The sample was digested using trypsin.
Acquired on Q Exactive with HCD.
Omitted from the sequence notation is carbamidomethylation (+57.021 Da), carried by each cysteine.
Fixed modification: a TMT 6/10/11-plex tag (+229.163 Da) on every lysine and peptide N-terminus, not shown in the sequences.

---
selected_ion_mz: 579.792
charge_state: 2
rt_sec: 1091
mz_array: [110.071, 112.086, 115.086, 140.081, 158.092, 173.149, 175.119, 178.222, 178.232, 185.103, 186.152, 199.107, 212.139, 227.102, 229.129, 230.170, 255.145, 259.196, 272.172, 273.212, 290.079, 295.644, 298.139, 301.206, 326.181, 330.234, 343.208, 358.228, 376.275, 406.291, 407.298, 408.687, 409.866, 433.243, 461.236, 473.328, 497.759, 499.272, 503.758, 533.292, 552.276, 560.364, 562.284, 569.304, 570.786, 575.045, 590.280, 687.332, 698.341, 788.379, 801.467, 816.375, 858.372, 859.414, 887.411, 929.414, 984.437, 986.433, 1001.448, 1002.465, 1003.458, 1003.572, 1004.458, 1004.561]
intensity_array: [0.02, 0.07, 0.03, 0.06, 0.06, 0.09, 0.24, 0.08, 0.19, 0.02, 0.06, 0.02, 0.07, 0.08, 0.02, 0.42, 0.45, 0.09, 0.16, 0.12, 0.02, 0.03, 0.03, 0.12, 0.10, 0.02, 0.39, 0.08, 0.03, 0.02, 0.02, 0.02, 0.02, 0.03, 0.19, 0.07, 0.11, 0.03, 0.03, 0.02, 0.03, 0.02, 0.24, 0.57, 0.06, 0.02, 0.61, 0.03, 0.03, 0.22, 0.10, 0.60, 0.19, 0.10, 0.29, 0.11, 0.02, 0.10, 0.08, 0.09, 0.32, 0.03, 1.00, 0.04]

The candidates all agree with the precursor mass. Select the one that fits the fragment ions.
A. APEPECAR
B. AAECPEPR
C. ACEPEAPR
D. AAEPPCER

Option C: ACEPEAPR. Ion matches (b and y): 3 for A, 5 for B, 12 for C and 3 for D.

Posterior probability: 99%
Labelled peaks: 590.280 is b3 | 816.375 is b5 | 569.304 is y5 | 255.145 is y2-NH3 | 230.170 is cleaved tag | 343.208 is y3 | 887.411 is b6 | 175.119 is y1 | 562.284 is a3 | 788.379 is a5 | 461.236 is b2 | 858.372 is y7 | 272.172 is y2 | 301.206 is b1 | 273.212 is a1 | 326.181 is y3-NH3 | 859.414 is a6 | 227.102 is internal-EP | 112.086 is imm. R-NH3 | 158.092 is y1-NH3 | 570.786 is precursor-H2O++ | 433.243 is a2 | 687.332 is b4 | 298.139 is internal-PEA | 552.276 is y5-NH3 | 698.341 is y6 | 290.079 is internal-CE | 199.107 is internal-EP-CO